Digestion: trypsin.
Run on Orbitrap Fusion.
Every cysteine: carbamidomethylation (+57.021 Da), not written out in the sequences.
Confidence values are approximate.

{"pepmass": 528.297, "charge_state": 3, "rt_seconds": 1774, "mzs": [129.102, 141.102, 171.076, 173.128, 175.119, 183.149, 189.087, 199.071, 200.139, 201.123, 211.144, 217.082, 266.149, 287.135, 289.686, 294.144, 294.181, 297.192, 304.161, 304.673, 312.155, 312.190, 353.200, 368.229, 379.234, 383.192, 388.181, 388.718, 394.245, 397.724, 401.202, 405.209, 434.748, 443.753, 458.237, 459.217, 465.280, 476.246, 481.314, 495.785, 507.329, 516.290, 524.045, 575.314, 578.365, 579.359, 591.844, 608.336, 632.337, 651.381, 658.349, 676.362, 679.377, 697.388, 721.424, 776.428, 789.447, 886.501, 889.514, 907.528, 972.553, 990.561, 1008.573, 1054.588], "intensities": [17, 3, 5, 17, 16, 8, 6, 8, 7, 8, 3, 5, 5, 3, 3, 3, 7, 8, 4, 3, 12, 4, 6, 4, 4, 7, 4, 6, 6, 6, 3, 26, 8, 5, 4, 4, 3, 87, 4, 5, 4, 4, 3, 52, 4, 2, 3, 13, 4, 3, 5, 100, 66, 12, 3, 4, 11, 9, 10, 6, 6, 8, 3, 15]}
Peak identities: 575.314 = y5, 676.362 = y6 +T, 789.447 = y7 +L, 886.501 = y8 +P, 443.753 = y8++, 697.388 = b7, 907.528 = b9 +PL, 1008.573 = b10 +T, 129.102 = y1-H2O, 658.349 = y6-H2O, 434.748 = y8-H2O++, 679.377 = b7-H2O, 776.428 = b8-H2O, 889.514 = b9-H2O, 990.561 = b10-H2O, 173.128 = internal SI-CO, 183.149 = internal IP-CO, 201.123 = internal SI, 211.144 = internal IP, 294.181 = internal PLT-H2O, 312.190 = internal PLT, 401.202 = internal LTEG
Peptide matches:
- ASITNIPPLTEGNKK [90%]
Mods: none
Molecular formula: C69H119N19O23
Backbone bonds with an ion: 4 of 14
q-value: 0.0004